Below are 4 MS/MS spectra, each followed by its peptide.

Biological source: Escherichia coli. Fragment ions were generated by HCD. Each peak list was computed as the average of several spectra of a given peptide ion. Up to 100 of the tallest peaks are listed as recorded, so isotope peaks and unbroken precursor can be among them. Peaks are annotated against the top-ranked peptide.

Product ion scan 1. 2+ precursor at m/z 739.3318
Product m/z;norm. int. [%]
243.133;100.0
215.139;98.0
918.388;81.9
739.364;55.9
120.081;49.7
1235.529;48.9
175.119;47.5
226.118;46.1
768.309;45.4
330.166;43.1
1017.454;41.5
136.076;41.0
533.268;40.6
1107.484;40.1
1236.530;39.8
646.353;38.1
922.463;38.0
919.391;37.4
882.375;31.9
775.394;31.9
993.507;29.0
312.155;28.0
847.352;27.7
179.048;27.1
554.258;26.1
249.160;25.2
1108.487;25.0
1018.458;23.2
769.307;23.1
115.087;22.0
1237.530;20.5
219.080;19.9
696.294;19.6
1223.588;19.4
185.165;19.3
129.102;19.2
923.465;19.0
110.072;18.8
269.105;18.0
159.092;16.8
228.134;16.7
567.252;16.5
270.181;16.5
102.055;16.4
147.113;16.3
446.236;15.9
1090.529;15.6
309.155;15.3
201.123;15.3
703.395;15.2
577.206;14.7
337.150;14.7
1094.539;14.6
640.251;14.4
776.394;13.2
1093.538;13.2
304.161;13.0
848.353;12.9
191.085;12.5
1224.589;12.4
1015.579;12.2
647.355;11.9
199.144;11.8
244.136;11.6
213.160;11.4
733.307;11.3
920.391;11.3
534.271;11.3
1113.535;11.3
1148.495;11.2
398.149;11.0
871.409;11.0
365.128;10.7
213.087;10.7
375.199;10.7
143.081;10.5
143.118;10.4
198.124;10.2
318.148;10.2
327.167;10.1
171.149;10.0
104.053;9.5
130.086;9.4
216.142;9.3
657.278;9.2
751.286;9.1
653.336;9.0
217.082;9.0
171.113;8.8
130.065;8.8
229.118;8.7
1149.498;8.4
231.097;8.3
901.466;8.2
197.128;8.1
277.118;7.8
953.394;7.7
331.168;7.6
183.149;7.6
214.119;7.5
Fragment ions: y1 +C(+57.02) at 179.05, y2 +W at 365.13, y4 +PD at 577.21, y5 +R at 733.31, y6 +N at 847.35, y7 +A at 918.39, y8 +V at 1017.45, y9 +M at 1148.50, y10 +S at 1235.53, b2 +IE at 243.13, b3 +S at 330.17, b10 at 1113.54, b3-H2O at 312.16, a2 at 215.14, int(SMV) at 318.15, imm E at 102.06, imm M at 104.05, imm W at 159.09, a2 13C at 216.14, b2 13C at 244.14, b3 13C at 331.17, y6 13C at 848.35, y7 13C at 919.39, y7 13C2 at 920.39, y8 13C at 1018.46, y9 13C at 1149.50, y10 13C at 1236.53, y10 13C2 at 1237.53
Top candidate: IESMVANRPDWC(+57.02) - firm

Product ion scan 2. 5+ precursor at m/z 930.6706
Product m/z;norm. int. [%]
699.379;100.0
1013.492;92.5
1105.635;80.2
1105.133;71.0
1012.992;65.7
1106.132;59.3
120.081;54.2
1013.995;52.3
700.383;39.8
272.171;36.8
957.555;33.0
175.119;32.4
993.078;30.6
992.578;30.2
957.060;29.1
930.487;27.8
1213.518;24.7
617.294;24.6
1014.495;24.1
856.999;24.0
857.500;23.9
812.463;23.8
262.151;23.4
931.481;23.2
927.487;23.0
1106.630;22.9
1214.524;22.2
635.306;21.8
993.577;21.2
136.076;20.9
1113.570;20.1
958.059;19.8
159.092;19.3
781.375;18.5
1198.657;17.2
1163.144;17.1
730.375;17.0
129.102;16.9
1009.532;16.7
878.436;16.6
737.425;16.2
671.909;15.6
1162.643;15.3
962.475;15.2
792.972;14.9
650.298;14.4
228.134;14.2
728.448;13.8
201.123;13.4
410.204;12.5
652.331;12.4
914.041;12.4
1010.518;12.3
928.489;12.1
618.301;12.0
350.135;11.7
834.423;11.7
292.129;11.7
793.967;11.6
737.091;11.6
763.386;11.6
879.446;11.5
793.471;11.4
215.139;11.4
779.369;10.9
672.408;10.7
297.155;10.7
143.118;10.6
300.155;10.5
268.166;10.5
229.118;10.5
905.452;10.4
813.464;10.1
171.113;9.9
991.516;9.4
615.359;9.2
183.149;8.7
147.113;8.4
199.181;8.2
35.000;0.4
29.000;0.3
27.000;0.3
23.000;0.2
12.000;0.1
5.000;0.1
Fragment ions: y1 +R at 175.12, y11(2+) at 615.36, y12(2+) +I at 671.91, y13(2+) +I at 728.45, y14(2+) +E at 792.97, y15(2+) +Q at 857.00, y17(2+) +SL at 957.06, y18(2+) +A at 992.58, y20(2+) +PQ at 1105.13, y20(3+) at 737.09, y21(2+) +D at 1162.64, b2 +IN at 228.13, b5 +FM(+15.99)Q at 650.30, b6 +I at 763.39, b7 +A at 834.42, b8 +A at 905.45, b9 +G at 962.48, b6-CH4SO at 699.38, int(PQA) at 297.16, int(GLE) at 300.16, imm F at 120.08, y12(2+) 13C at 672.41, b6-CH4SO 13C at 700.38, y20(3+) 13C at 737.43, y14(2+) 13C at 793.47, y14(2+) 13C2 at 793.97, y15(2+) 13C at 857.50, y17(2+) 13C at 957.56, y17(2+) 13C2 at 958.06, y18(2+) 13C at 993.08, y18(2+) 13C2 at 993.58, y20(2+) 13C at 1105.64, y20(2+) 13C2 at 1106.13, y20(2+) 13C3 at 1106.63, y21(2+) 13C at 1163.14
Top candidate: INFM(+15.99)QIAAGFGLETC(+57.02)DLNNEADPQASLQEIINRPGPALIHVR - good

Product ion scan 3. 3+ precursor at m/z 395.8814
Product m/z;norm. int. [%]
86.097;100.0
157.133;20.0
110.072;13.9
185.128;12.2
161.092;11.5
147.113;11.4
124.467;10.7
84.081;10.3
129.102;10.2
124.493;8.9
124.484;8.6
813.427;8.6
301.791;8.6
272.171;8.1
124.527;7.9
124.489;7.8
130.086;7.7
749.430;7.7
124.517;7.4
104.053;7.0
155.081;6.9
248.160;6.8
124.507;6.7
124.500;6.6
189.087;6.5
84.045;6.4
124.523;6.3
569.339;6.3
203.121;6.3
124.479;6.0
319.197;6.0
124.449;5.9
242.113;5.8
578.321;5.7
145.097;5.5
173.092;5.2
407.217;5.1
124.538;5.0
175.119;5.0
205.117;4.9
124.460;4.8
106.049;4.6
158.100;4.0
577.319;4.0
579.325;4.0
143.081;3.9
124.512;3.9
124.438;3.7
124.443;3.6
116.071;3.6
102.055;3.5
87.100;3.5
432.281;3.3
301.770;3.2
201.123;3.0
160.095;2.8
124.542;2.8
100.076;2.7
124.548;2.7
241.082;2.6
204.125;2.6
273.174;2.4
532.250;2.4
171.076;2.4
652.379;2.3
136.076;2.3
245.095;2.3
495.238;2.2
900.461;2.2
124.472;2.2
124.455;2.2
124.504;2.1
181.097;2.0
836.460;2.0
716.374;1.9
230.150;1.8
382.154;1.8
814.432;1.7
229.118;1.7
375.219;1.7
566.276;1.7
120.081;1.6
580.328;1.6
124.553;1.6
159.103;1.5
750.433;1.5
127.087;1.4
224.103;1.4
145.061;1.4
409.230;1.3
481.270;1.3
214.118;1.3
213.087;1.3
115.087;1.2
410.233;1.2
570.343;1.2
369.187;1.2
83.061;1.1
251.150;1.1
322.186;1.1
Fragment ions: y1 +K at 147.11, y2 +T at 248.16, y3 +A at 319.20, y4 +I at 432.28, y5 +H at 569.34, y6 +M(+15.99) at 716.37, y7 +P at 813.43, y7(2+) at 407.22, y8 +S at 900.46, b2 +IA at 185.13, y1-H2O at 129.10, y1-NH3 at 130.09, y2-H2O at 230.15, y2-NH3(2+) at 116.07, y6-CH4SO at 652.38, y7-CH4SO at 749.43, y7-CH4SO(2+) at 375.22, y8-CH4SO at 836.46, a2 at 157.13, int(AT-CO) at 145.10, int(AT-H2O) at 155.08, int(TS-CO) at 161.09, int(TS-H2O) at 171.08, int(AT) at 173.09, int(TS) at 189.09, int(PM(+15.99)) at 245.10, int(HI) at 251.15, int(HIA) at 322.19, int(PM(+15.99)H) at 382.15, int(PM(+15.99)HI) at 495.24, int(PM(+15.99)HIA) at 566.28, imm K-NH3 at 84.08, imm L/I at 86.10, imm M at 104.05, imm H at 110.07, imm L/I 13C at 87.10, y5 13C at 570.34, y7-CH4SO 13C at 750.43, y7 13C at 814.43
Top candidate: IATSPM(+15.99)HIATK - firm

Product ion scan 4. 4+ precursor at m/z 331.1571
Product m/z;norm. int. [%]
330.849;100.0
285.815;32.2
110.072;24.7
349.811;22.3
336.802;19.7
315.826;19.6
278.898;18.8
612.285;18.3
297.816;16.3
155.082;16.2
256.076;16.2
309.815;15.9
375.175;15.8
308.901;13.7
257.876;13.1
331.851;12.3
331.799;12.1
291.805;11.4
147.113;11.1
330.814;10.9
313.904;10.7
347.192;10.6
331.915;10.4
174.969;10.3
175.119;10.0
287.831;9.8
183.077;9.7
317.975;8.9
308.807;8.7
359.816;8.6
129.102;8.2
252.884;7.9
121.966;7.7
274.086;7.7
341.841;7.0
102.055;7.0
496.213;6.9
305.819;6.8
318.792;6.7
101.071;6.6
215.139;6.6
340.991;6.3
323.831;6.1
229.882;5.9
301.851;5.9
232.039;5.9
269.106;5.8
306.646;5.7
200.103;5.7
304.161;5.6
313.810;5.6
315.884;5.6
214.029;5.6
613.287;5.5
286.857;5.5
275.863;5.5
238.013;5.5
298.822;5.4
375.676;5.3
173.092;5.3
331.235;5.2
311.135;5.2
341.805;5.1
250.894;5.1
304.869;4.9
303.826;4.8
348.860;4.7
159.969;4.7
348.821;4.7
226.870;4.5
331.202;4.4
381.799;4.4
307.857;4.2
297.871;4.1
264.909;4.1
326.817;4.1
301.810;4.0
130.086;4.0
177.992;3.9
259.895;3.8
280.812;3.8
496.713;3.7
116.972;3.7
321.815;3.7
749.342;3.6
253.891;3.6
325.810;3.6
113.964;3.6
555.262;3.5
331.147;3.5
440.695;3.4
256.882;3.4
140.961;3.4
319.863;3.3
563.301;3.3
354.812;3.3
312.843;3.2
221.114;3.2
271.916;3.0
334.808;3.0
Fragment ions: y1 +R at 175.12, y2 +E at 304.16, y3(2+) +H at 221.11, y5 +GG at 555.26, y6 +G at 612.29, y6(2+) at 306.65, y7 +H at 749.34, y7(2+) at 375.18, y8(2+) +M at 440.70, y9-NH3(2+) at 496.21, a2 at 215.14, imm Q at 101.07, imm E at 102.06, imm H at 110.07, y7(2+) 13C at 375.68, y9-NH3(2+) 13C at 496.71, y6 13C at 613.29
Top candidate: IEAQMHGGGHER - firm